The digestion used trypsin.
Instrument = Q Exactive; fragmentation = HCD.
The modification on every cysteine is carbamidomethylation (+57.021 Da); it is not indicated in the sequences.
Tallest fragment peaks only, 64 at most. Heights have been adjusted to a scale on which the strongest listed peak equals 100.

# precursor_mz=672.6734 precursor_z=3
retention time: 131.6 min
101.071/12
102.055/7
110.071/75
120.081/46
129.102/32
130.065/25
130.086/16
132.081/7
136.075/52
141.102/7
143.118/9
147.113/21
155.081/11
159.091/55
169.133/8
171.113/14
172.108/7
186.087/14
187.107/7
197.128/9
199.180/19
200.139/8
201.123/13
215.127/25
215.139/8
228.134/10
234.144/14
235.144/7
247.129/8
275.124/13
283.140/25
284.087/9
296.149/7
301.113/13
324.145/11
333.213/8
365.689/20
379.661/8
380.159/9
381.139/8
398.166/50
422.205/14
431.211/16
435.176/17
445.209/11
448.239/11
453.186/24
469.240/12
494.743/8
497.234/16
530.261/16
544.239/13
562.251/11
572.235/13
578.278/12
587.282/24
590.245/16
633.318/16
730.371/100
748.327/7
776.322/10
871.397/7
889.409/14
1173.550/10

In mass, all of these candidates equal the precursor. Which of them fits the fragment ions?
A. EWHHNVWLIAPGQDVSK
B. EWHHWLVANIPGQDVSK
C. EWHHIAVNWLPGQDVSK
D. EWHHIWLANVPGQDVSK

Option B.

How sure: near certain
Fragment ions: y7 (730.37), imm(H) (110.07), imm(W) (159.09), internal-PGQD (398.17), y1-H2O (129.10), internal-PGQ (283.14), b9^2 (587.28), b3 (453.19), y1 (147.11), y7^2 (365.69), b3-H2O (435.18), y6 (633.32), y1-NH3 (130.09), b8^2 (530.26), internal-PGQDV (497.23), y4-NH3 (431.21), b4 (590.25), internal-AN (186.09), b6 (889.41), y2 (234.14), internal-VA (171.11), internal-GQD (301.11), b4-H2O (572.24), internal-HH (275.12), imm(Q) (101.07), b9-H2O^2 (578.28), internal-WH (324.15), internal-PG (155.08), b6^2 (445.21), y4 (448.24), a4 (562.25), b5 (776.32), b9 (1173.55), internal-NI (228.13), internal-VA-CO (143.12), internal-HH-CO (247.13), y3 (333.21), b7^2 (494.74), internal-NI-CO (200.14), b5-H2O^2 (379.66), a1 (102.06), internal-VS (187.11), internal-WH-CO (296.15), a5 (748.33), b6-H2O (871.40)